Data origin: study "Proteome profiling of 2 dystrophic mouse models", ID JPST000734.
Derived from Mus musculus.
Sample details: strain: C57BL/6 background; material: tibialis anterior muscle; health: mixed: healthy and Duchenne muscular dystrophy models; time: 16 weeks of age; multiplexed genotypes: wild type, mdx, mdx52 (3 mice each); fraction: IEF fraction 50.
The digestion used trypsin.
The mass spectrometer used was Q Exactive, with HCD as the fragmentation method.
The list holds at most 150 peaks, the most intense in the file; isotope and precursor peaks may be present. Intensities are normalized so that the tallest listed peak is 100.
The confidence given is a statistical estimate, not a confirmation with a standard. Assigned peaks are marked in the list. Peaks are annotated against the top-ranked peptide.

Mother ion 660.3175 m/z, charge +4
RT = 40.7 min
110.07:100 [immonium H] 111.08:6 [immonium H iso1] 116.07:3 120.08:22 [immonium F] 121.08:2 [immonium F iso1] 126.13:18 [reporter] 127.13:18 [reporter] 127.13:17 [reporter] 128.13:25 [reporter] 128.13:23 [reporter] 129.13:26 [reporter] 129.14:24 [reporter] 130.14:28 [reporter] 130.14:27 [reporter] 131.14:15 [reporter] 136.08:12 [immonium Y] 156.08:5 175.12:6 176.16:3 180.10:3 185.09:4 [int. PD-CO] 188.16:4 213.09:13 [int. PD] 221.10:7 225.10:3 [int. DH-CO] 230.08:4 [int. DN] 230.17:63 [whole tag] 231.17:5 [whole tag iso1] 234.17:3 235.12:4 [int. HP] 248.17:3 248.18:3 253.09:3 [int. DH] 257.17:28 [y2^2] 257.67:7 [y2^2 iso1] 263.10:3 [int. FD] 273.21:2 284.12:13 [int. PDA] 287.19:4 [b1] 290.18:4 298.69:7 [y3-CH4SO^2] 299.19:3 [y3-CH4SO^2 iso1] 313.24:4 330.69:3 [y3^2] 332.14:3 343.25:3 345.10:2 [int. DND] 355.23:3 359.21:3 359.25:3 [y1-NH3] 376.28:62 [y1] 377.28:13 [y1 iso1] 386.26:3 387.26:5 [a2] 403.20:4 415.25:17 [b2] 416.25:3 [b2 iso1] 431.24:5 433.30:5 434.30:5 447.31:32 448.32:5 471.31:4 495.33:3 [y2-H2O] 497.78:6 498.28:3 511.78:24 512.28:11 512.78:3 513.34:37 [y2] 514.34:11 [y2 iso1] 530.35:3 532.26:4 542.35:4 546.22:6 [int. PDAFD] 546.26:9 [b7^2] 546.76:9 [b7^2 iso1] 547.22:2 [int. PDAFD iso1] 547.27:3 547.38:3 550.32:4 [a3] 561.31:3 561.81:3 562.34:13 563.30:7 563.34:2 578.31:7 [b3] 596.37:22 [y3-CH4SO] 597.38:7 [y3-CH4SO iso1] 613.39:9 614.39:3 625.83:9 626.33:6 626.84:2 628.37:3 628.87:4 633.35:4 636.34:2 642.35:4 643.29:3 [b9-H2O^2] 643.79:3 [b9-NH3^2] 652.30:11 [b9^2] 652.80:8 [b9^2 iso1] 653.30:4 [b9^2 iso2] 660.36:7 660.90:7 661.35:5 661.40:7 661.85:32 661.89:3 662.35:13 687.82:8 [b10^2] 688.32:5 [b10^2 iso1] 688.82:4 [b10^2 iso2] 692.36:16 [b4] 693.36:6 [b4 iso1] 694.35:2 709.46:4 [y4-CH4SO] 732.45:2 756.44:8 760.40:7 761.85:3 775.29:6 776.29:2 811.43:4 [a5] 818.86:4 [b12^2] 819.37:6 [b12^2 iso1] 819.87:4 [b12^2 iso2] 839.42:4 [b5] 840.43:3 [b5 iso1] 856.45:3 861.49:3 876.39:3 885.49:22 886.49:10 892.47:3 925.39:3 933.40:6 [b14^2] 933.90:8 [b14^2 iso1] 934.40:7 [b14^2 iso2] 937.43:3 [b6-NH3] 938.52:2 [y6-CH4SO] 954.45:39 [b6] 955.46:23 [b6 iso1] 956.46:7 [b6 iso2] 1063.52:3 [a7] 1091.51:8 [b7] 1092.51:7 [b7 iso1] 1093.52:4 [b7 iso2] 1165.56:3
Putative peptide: [+229.1629]-GQYNFDHPDAFDNDLM[+15.9949]HK[+229.1629] (99%)
Mods: a TMT 6/10/11-plex tag on the N-terminus, oxidation on M16 and a TMT 6/10/11-plex tag on K18; Elemental formula: C111[13C]8H170N28[15N]2O36S; Calculated monoisotopic mass: 2637.2324 Da; Precursor error: +3.2 ppm; Explained intensity: 70%; Backbone bonds with an ion: 14 of 17; Taxon: Mus musculus